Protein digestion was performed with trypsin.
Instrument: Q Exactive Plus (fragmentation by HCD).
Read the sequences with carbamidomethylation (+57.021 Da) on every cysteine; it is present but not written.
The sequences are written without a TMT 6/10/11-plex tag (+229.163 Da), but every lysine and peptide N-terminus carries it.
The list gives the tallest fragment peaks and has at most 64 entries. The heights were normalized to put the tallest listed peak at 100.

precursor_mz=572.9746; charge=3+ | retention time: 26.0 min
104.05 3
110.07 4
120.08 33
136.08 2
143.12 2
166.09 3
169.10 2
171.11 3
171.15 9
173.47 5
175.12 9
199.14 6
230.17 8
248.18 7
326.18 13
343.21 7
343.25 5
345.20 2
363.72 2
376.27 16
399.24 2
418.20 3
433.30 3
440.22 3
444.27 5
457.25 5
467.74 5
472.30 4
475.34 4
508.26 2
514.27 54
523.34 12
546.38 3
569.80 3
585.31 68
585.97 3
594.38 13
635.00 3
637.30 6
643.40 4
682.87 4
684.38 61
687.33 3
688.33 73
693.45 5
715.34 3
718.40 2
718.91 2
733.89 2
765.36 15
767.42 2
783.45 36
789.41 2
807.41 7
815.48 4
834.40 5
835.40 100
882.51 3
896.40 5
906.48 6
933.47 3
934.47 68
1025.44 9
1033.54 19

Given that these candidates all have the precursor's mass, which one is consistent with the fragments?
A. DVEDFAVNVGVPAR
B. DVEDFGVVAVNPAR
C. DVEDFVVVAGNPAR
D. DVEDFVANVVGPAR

Option C, DVEDFVVVAGNPAR.

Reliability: 0.99
Interpreted peaks:
immonium F	120.08
VA-CO internal	143.12
PA internal	169.10
VA internal	171.11
VV-CO internal	171.15
y1	175.12
VV internal	199.14
whole tag	230.17
y3-NH3	326.18
y3	343.21
b1	345.20
y4-NH3	440.22
b2	444.27
y4	457.25
y5	514.27
y6	585.31
y7	684.38
b4	688.33
y8	783.45
a5	807.41
b5	835.40
y9	882.51
a6	906.48
b6	934.47
b7	1033.54